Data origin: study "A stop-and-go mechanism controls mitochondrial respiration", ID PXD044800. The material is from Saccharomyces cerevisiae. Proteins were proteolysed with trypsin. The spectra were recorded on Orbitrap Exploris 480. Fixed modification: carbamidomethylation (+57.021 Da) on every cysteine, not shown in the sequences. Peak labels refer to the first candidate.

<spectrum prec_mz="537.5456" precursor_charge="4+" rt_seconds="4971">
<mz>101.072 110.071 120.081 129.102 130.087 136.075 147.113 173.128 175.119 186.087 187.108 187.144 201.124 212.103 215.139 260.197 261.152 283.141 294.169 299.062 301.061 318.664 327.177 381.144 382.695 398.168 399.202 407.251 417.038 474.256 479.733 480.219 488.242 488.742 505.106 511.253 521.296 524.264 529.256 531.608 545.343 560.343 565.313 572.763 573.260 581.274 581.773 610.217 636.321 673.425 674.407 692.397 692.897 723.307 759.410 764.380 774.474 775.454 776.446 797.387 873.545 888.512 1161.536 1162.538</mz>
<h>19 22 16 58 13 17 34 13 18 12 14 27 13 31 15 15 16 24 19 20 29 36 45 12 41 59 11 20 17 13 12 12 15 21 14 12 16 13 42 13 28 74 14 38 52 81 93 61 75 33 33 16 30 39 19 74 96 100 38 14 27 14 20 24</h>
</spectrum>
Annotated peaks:
- 147.113: y(1)+
- 260.197: y(2)+
- 560.343: y(5)+
- 673.425: y(6)+
- 774.474: y(7)+
- 873.545: y(8)+
- 692.397: y(13)++
- 294.169: b(2)+
- 407.251: b(3)+
- 521.296: b(4)+
- 261.152: b(4)++
- 636.321: b(5)+
- 318.664: b(5)++
- 764.380: b(6)+
- 382.695: b(6)++
- 488.242: b(8)++
- 1161.536: b(10)+
- 581.274: b(10)++
- 129.102: y(1)-H2O+
- 130.087: y(1)-NH3+
- 479.733: b(8)-NH3++
- 572.763: b(10)-NH3++
- 173.128: VT-CO internal
- 186.087: NA internal
- 187.144: TI-CO internal
- 201.124: VT internal
- 212.103: PN internal
- 215.139: TI internal
- 283.141: PNA internal
- 398.168: PNAD internal
- 480.219: HLND internal
- 511.253: PNADI internal
- 101.072: Imm-Q
- 110.071: Imm-H
- 573.260: b(10)-NH3++ M+1
- 581.773: b(10)++ M+1
- 1162.538: b(10)+ M+1
Candidate sequences:
* RHLNDQPNADIVTIGDKIK | very strong, 99%
Theoretical neutral mass: 2146.1495 Da
Precursor error: +1.8 ppm
Share of listed intensity explained: 64%
From protein: ATP synthase subunit gamma, mitochondrial (ATP3, P38077)
Protein's organism: Saccharomyces cerevisiae